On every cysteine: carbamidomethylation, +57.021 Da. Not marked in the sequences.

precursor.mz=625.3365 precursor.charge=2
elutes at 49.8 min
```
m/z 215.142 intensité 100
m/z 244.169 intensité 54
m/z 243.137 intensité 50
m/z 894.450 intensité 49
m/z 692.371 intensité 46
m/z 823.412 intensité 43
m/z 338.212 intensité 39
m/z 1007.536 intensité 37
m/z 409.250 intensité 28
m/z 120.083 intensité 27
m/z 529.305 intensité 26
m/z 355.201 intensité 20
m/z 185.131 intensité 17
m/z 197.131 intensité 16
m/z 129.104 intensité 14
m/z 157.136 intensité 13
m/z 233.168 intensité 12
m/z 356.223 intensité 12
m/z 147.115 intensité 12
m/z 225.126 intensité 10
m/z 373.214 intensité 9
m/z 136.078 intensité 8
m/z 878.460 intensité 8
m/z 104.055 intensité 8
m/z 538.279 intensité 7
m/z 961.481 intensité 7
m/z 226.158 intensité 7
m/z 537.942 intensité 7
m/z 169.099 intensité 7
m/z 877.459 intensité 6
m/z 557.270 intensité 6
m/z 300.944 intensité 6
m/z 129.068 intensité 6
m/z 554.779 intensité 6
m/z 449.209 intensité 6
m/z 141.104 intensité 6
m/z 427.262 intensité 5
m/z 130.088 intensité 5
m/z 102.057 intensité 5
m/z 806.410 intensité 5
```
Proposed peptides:
#1 EILAMYGVEPK, 0.99
Mods: none
Calculated mass: 1248.6424 Da
Intensity explained: 83%
Backbone bonds with an ion: 8 of 10
Order not fixed by the main ion series: E1-I2, G7-V8
Labelled peaks:
102.057	a1
104.055	imm(M)
129.104	y1-H2O
130.088	y1-NH3
136.078	imm(Y)
147.115	y1
157.136	int(LA-CO)
185.131	int(LA)
215.142	a2
225.126	b2-H2O
226.158	y2-H2O
243.137	b2
244.169	y2
338.212	b3-H2O
355.201	y3-H2O
356.223	b3
373.214	y3
409.250	b4-H2O
427.262	b4
449.209	int(YGVE)
529.305	y5
692.371	y6
823.412	y7
877.459	b8
894.450	y8
1007.536	y9

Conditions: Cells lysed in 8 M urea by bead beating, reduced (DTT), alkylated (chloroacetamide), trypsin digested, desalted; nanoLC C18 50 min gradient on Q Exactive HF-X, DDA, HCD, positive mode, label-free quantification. Experimental condition: material: bacterial cells; medium: meat simulation medium; time: exponential growth phase. The proteins had been digested by trypsin. Instrument and fragmentation method: Q Exactive HF-X, HCD.